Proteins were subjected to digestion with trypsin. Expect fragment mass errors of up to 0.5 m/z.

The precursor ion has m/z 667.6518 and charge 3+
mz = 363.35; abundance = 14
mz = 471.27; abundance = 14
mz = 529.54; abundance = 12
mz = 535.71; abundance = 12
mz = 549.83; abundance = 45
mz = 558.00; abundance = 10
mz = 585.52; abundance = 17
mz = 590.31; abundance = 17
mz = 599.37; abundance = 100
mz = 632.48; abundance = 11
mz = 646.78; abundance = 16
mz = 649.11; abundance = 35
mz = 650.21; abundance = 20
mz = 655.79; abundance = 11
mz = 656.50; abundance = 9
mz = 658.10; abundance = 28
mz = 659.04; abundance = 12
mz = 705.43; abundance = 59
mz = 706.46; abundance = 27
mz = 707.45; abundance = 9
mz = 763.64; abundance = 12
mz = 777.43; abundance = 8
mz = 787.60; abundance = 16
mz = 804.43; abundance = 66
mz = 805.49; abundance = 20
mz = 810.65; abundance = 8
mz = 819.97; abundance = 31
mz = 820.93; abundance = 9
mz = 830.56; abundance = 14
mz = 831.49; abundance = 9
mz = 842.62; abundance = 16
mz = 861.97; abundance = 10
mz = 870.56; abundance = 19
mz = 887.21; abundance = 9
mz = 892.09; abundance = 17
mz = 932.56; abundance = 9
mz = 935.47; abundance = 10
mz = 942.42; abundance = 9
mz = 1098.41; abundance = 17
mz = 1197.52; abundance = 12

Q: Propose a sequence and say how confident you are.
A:
1. AM(+15.99)VADKGMDYVVDNITSR (prob. 0.98)

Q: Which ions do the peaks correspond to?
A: 549.83: b10²⁺; 590.31: y5; 599.37: b11²⁺; 649.11: b12²⁺; 705.43: y6; 763.64: b14²⁺; 804.43: y7; 805.49: y7 iso1; 819.97: b15²⁺; 842.62: y15²⁺; 870.56: b16²⁺; 892.09: y16²⁺; 935.47: b9; 1098.41: b10; 1197.52: b11

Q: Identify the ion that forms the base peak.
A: That peak, m/z 599.37, is b11²⁺: the first 11 residues (AMVADKGMDYV), charge 2+.